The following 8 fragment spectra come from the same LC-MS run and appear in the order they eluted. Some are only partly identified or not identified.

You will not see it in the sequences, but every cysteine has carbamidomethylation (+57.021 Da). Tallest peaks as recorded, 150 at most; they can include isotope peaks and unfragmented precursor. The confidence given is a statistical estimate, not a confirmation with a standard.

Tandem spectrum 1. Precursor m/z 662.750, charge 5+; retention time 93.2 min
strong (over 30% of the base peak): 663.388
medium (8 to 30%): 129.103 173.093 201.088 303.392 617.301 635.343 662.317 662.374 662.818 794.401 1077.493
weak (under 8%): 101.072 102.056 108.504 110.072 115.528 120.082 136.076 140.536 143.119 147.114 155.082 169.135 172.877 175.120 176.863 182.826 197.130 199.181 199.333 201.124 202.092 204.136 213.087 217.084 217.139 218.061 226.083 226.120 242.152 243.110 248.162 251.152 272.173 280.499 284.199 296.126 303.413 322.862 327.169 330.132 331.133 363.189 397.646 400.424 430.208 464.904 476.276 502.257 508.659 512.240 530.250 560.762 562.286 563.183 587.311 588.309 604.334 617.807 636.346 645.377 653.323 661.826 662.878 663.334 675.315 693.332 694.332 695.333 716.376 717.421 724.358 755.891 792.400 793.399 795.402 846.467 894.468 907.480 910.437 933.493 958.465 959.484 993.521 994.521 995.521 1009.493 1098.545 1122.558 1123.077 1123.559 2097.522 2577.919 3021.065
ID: QLTHPTKVPQTPVDSKFPDTSASEIQIDTK with an M+1 precursor (90%)
Formula: C145H234N38O50 | Calculated mass: 3307.6936 Da | Share of listed intensity explained: 14% | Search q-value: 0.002
Fragment assignments:
| m/z | ion |
|---|---|
| 101.072 | a1+ |
| 102.056 | Imm-E |
| 110.072 | Imm-H |
| 120.082 | Imm-F |
| 129.103 | y1-H2O+ |
| 147.114 | y1+ |
| 173.093 | y3-H2O++ |
| 242.152 | b2+ |
| 248.162 | y2+ |
| 363.189 | y3+ |
| 476.276 | y4+ |
| 587.311 | y5-NH3+ |
| 588.309 | y5-NH3+ isotope |
| 604.334 | y5+ |
| 694.332 | y13-NH3++ |
| 717.421 | y6+ |
| 846.467 | y7+ |
| 933.493 | y8+ |

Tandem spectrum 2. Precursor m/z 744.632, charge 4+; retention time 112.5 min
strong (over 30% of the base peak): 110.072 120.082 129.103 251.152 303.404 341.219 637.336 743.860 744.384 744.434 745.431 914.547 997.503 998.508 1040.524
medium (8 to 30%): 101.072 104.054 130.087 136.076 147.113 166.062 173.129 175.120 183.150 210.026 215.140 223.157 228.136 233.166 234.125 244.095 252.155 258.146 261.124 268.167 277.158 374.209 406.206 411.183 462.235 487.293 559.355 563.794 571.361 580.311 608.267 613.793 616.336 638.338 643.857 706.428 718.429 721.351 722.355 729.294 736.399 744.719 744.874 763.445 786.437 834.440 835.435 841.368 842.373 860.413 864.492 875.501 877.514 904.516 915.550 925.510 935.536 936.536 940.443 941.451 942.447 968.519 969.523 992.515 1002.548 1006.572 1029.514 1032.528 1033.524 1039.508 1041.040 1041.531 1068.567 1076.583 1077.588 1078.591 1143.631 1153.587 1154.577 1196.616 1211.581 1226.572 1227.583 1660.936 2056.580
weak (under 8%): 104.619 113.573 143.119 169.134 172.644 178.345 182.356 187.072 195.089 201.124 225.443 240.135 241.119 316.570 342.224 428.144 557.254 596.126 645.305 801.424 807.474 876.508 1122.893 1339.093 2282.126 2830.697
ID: IHCLEKNPGQMCHLIHAAGTFGTILR with an M+1 precursor (70%); else IHCLEKN[+0.9840]PGQMCHLIHAAGTFGTILR (15%); else other (15%)
Fragment assignments, taking the likeliest candidate:
| m/z | ion |
|---|---|
| 101.072 | Imm-Q |
| 104.054 | Imm-M |
| 110.072 | Imm-H |
| 120.082 | Imm-F |
| 175.120 | y1+ |
| 223.157 | a2+ |
| 251.152 | b2+ |
| 252.155 | b2+ isotope |
| 411.183 | b3+ |
| 559.355 | y5+ |
| 706.428 | y6+ |
| 744.384 | precursor++++ |
| 807.474 | y7+ |
| 864.492 | y8+ |
| 935.536 | y9+ |
| 936.536 | y9+ isotope |
| 1006.572 | y10+ |
| 1143.631 | y11+ |

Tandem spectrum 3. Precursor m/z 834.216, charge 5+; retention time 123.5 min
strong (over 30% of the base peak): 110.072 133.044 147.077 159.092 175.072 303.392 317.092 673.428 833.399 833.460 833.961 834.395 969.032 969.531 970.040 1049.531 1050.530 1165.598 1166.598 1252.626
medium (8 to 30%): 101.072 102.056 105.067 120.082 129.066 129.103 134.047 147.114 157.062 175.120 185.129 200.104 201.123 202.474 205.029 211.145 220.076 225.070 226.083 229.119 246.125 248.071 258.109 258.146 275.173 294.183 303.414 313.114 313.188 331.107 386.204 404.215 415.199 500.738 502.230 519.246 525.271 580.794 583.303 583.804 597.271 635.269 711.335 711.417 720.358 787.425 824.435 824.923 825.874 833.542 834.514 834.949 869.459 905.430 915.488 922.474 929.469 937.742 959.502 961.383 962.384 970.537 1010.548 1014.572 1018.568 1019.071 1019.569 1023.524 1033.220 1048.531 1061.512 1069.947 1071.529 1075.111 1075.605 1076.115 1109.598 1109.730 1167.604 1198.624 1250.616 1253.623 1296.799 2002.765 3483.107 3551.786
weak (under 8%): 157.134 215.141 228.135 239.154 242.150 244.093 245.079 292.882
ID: SSCSTMDTTVHSAGIDETHLVPMSVIQRPIPSVLDEQK with an M+1 precursor (60%); else other (40%)
Fragment assignments:
| m/z | ion |
|---|---|
| 101.072 | Imm-Q |
| 102.056 | Imm-E |
| 110.072 | Imm-H |
| 129.103 | y1-H2O+ |
| 133.044 | Imm-C(cam) |
| 134.047 | Imm-C(cam) isotope |
| 147.077 | a2+ |
| 147.114 | y1+ |
| 157.062 | b2-H2O+ |
| 175.072 | b2+ |
| 242.150 | AGI internal |
| 258.146 | y2-NH3+ |
| 275.173 | y2+ |
| 317.092 | b3-H2O+ |
| 386.204 | y3-H2O+ |
| 404.215 | y3+ |
| 415.199 | VPMS internal |
| 519.246 | y4+ |
| 915.488 | y8+ |
| 969.032 | y17++ |
| 969.531 | y17++ isotope |
| 970.040 | y17++ 2nd isotope |
| 970.537 | y17++ 3rd isotope |
| 1010.548 | y9-H2O+ |
| 1018.568 | y18++ |
| 1019.071 | y18++ isotope |
| 1019.569 | y18++ 2nd isotope |
| 1075.111 | y19++ |
| 1075.605 | y19++ isotope |
| 1076.115 | y19++ 2nd isotope |

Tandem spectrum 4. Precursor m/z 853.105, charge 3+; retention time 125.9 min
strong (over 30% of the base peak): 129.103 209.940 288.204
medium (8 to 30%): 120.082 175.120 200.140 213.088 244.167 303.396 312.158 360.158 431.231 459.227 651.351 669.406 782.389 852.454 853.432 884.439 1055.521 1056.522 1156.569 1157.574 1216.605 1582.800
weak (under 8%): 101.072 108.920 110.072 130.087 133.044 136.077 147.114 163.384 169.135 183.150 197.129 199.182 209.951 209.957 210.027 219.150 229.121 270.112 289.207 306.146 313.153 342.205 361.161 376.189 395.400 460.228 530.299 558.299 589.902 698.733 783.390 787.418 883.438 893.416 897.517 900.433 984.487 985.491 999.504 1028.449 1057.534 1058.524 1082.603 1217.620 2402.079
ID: VPDFVSEAKPSQ[+0.9840]LTATTMTFDIR with an M+2 precursor (85%); else VPDFVSEAKPSQLTATTMTFDIR with an M+3 precursor (5%)
Formula: C113H179N27O38S | Calculated mass: 2554.2625 Da | Share of listed intensity explained: 44%
Fragment assignments, taking the likeliest candidate:
| m/z | ion |
|---|---|
| 120.082 | Imm-F |
| 169.135 | a2+ |
| 175.120 | y1+ |
| 197.129 | b2+ |
| 288.204 | y2+ |
| 289.207 | y2+ isotope |
| 312.158 | b3+ |
| 360.158 | PDF internal |
| 361.161 | PDF internal isotope |
| 376.189 | FDI internal |
| 431.231 | a4+ |
| 459.227 | b4+ |
| 460.228 | b4+ isotope |
| 530.299 | a5+ |
| 558.299 | b5+ |
| 651.351 | y5+ |
| 782.389 | y6+ |
| 783.390 | y6+ isotope |
| 883.438 | y7+ |
| 884.439 | y7+ isotope |
| 984.487 | y8+ |
| 985.491 | y8+ isotope |
| 999.504 | y18++ |
| 1055.521 | y9+ |
| 1056.522 | y9+ isotope |
| 1057.534 | y9+ 2nd isotope |
| 1156.569 | y10+ |
| 1157.574 | b11+ |
| 1582.800 | y14+ |

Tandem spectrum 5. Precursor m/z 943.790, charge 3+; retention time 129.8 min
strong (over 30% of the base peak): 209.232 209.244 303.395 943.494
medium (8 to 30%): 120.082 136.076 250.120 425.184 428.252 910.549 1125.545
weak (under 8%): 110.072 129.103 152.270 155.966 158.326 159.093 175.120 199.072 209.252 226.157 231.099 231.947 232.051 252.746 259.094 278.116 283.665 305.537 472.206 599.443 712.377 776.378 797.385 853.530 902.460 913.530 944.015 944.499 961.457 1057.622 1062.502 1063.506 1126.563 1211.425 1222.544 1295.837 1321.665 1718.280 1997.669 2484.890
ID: NYFPTSGENVIITGLCTNAENVQMR with an M+1 precursor (90%)
Formula: C120H190N34O41S2 | Calculated mass: 2827.3269 Da | Share of listed intensity explained: 17% | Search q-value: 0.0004
Fragment assignments:
| m/z | ion |
|---|---|
| 120.082 | Imm-F |
| 136.076 | Imm-Y |
| 175.120 | y1+ |
| 250.120 | a2+ |
| 278.116 | b2+ |
| 425.184 | b3+ |
| 776.378 | y6+ |
| 961.457 | y8+ |
| 1062.502 | y9+ |
| 1063.506 | y9+ isotope |
| 1222.544 | y10+ |

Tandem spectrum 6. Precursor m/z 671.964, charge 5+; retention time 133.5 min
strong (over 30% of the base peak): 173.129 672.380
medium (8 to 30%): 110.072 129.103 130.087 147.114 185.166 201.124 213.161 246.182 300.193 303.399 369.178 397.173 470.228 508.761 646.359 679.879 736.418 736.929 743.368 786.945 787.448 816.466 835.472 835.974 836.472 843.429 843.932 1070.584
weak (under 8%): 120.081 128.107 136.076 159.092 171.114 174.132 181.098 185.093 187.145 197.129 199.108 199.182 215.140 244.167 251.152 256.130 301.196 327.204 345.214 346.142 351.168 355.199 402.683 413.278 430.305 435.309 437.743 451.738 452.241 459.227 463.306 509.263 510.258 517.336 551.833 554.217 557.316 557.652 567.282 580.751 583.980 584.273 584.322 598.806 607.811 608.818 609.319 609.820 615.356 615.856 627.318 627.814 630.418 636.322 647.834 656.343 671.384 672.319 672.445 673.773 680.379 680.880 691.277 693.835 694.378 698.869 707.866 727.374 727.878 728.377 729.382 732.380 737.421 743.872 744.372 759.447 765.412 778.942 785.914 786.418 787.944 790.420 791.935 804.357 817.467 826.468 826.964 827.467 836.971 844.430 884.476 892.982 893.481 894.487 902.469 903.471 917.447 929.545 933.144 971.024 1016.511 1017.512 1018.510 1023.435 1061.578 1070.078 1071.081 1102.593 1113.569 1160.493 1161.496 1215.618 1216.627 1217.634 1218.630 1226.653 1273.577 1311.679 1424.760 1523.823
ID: SIVLLHACAHNPTGVDPTLEQWREISALVK with an M+1 precursor (99%)
Formula: C149H240N42O44S | Calculated mass: 3353.7554 Da | Share of listed intensity explained: 62% | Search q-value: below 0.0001
Fragment assignments:
| m/z | ion |
|---|---|
| 110.072 | Imm-H |
| 129.103 | y1-H2O+ |
| 130.087 | y1-NH3+ |
| 147.114 | y1+ |
| 159.092 | Imm-W |
| 171.114 | PT-CO internal |
| 173.129 | a2+ |
| 174.132 | a2+ isotope |
| 181.098 | PT-H2O internal |
| 185.166 | IV-CO internal |
| 187.145 | TL-CO internal |
| 197.129 | TL-H2O internal |
| 199.108 | PT internal |
| 201.124 | b2+ |
| 213.161 | IV internal |
| 215.140 | TL internal |
| 246.182 | y2+ |
| 251.152 | LH internal |
| 256.130 | PTG internal |
| 300.193 | b3+ |
| 301.196 | b3+ isotope |
| 355.199 | PTGV internal |
| 369.178 | GVDP internal |
| 413.278 | b4+ |
| 430.305 | y4+ |
| 463.306 | VLLH internal |
| 470.228 | PTGVD internal |
| 517.336 | y5+ |
| 557.316 | y14+++ |
| 557.652 | y14+++ isotope |
| 567.282 | PTGVDP internal |
| 608.818 | b11++ |
| 609.319 | b11++ isotope |
| 609.820 | b11++ 2nd isotope |
| 615.356 | y10++ |
| 615.856 | y10++ isotope |
| 630.418 | y6+ |
| 679.879 | y11++ |
| 680.379 | y11++ isotope |
| 680.880 | y11++ 2nd isotope |
| 698.869 | b13-H2O++ |
| 707.866 | b13++ |
| 727.374 | b14-H2O++ |
| 727.878 | b14-H2O++ isotope |
| 728.377 | b14-H2O++ 2nd isotope |
| 736.418 | y12++ |
| 785.914 | b15++ |
| 786.418 | b15++ isotope |
| 786.945 | y13++ |
| 787.448 | y13++ isotope |
| 787.944 | y13++ 2nd isotope |
| 826.468 | y14-H2O++ |
| 826.964 | y14-H2O++ isotope |
| 827.467 | y14-H2O++ 2nd isotope |
| 835.472 | y14++ |
| 835.974 | y14++ isotope |
| 836.472 | y14++ 2nd isotope |
| 836.971 | y14++ 3rd isotope |
| 843.429 | b16++ |
| 843.932 | b16++ isotope |
| 844.430 | b16++ 2nd isotope |
| 884.476 | y15-NH3++ |
| 892.982 | y15++ |
| 893.481 | y15++ isotope |
| 971.024 | y17++ |
| 1061.578 | y19-NH3++ |
| 1070.078 | y19++ |
| 1070.584 | y19++ isotope |
| 1071.081 | y19++ 2nd isotope |
| 1102.593 | b10+ |
| 1216.627 | b11+ |
| 1217.634 | b11+ isotope |
| 1218.630 | b11+ 2nd isotope |

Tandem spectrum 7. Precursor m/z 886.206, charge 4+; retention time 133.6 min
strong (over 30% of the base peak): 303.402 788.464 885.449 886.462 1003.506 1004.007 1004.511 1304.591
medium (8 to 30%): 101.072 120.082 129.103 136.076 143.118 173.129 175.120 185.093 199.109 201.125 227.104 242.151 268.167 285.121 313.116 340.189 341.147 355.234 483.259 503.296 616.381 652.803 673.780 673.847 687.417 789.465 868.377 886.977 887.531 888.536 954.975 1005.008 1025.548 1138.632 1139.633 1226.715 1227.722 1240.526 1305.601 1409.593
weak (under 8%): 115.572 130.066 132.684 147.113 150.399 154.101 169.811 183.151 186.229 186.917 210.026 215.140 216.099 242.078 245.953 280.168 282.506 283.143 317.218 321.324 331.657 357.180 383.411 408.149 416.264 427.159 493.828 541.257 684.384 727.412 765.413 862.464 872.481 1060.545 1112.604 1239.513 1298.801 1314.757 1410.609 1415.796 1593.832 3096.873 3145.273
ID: GLPENPNAFGPLTNLPDYTYLDGRPTPLGANQK with an M+1 precursor (55%); else other (45%)
Fragment assignments:
| m/z | ion |
|---|---|
| 101.072 | Imm-Q |
| 120.082 | Imm-F |
| 129.103 | y1-H2O+ |
| 136.076 | Imm-Y |
| 143.118 | a2+ |
| 147.113 | y1+ |
| 268.167 | b3+ |
| 727.412 | y7+ |
| 765.413 | y14++ |
| 954.975 | y17++ |
| 1003.506 | y18++ |
| 1004.007 | y18++ isotope |
| 1004.511 | y18++ 2nd isotope |
| 1005.008 | y18++ 3rd isotope |
| 1138.632 | y11+ |
| 1139.633 | y11+ isotope |

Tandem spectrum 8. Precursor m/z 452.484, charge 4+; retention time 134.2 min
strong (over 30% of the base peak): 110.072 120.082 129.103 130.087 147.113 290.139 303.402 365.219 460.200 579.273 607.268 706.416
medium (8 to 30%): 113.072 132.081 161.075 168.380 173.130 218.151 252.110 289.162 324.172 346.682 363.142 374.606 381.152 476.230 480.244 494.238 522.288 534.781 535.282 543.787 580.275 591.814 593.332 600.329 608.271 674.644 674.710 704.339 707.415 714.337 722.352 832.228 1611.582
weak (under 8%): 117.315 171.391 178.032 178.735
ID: GMRDFIENHLLDFAK with an M+1 precursor (99%)
Formula: C81H124N22O23S | Calculated mass: 1804.8930 Da | Share of listed intensity explained: 66% | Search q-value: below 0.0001
Fragment assignments:
| m/z | ion |
|---|---|
| 110.072 | Imm-H |
| 120.082 | Imm-F |
| 129.103 | y1-H2O+ |
| 130.087 | y1-NH3+ |
| 147.113 | y1+ |
| 161.075 | a2+ |
| 218.151 | y2+ |
| 252.110 | NH internal |
| 363.142 | ENH-H2O internal |
| 365.219 | y3+ |
| 381.152 | ENH internal |
| 460.200 | b4+ |
| 480.244 | y4+ |
| 494.238 | IENH internal |
| 534.781 | y9-H2O++ |
| 535.282 | y9-H2O++ isotope |
| 543.787 | y9++ |
| 579.273 | a5+ |
| 580.275 | a5+ isotope |
| 591.814 | y10-NH3++ |
| 593.332 | y5+ |
| 600.329 | y10++ |
| 607.268 | b5+ |
| 608.271 | b5+ isotope |
| 706.416 | y6+ |
| 707.415 | y6+ isotope |

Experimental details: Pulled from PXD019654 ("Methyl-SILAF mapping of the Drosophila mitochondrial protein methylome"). The sample analysed here came from Drosophila melanogaster. The proteins had been digested by trypsin. Acquired with HCD fragmentation.